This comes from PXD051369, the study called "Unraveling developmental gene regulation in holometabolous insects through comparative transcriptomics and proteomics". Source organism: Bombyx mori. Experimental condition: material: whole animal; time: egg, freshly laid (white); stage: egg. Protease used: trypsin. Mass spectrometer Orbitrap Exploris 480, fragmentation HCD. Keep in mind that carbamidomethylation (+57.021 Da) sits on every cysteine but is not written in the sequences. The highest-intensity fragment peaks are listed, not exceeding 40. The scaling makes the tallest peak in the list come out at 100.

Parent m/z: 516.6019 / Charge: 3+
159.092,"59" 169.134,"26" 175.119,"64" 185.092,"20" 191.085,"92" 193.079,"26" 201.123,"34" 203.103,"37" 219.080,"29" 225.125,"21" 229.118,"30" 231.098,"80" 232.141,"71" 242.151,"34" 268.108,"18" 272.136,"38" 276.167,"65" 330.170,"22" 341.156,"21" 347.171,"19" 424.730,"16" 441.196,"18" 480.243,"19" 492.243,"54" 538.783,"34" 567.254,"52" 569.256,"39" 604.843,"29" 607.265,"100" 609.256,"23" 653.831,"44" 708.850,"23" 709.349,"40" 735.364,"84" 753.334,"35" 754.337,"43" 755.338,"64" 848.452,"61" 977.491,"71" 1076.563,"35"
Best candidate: IQTEVELKDSETR - near certain
Mass error: +0.0 ppm
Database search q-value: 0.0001
Peak identities: 175.119 = y1 | 201.123 = int EV-CO | 203.103 = int TE-CO | 225.125 = b2-NH3 | 229.118 = int EV | 231.098 = int TE | 242.151 = b2 | 276.167 = y2 | 330.170 = int TEV | 424.730 = y7^2 | 480.243 = y8-H2O^2 | 492.243 = y4 | 538.783 = y9^2 | 607.265 = y5 | 653.831 = y11^2 | 708.850 = y12-H2O^2 | 709.349 = y12-NH3^2 | 735.364 = y6 | 848.452 = y7 | 977.491 = y8 | 1076.563 = y9